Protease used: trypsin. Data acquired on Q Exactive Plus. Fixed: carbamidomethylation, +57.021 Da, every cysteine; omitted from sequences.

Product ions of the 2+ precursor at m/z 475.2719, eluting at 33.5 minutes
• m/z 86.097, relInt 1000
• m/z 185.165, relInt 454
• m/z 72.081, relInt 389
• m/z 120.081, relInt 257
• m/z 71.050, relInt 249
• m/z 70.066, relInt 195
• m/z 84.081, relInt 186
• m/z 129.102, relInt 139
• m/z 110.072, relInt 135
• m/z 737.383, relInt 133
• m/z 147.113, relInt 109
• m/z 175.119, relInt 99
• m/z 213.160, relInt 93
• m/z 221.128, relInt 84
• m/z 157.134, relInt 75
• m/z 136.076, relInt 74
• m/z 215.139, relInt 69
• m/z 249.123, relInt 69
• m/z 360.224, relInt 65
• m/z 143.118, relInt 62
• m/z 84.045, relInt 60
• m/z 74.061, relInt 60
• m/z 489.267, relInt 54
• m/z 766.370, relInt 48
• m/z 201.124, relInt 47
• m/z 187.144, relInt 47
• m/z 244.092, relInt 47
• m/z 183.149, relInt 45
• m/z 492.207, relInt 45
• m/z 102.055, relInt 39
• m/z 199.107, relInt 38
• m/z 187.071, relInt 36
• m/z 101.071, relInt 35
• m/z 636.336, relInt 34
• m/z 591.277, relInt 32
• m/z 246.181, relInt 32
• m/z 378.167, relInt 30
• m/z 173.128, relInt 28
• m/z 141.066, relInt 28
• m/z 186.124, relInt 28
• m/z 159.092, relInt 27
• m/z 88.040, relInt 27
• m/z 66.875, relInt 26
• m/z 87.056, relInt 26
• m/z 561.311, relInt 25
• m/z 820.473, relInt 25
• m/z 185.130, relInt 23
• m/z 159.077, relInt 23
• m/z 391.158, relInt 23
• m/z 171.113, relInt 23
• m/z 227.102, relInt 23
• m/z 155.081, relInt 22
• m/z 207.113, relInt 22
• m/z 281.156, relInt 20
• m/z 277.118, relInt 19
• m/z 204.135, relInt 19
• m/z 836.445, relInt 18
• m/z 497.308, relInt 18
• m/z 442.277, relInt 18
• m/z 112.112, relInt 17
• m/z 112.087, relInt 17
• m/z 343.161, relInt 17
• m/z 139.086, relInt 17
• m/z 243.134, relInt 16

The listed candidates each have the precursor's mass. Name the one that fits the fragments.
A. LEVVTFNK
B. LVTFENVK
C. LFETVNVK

Choose B, LVTFENVK. b and y ion matches: 3 for A, 8 for B and 4 for C.

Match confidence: near certain, 99%
Fragment ions: {"immonium L/I": 86.10, "a(2)": 185.17, "immonium V": 72.08, "immonium F": 120.08, "immonium K-NH3": 84.08, "y(1)-H2O": 129.10, "y(6)": 737.38, "y(1)": 147.11, "b(2)": 213.16, "int TF-CO": 221.13, "int TF": 249.12, "y(3)": 360.22, "immonium E-H2O": 84.05, "immonium T": 74.06, "y(4)": 489.27, "int VT": 201.12, "int EN": 244.09, "int TFEN": 492.21, "immonium E": 102.06, "y(5)": 636.34, "y(2)": 246.18, "int TFE": 378.17, "int VT-CO": 173.13, "immonium N": 87.06, "int FE": 277.12, "y(7)": 836.45, "int ENV": 343.16}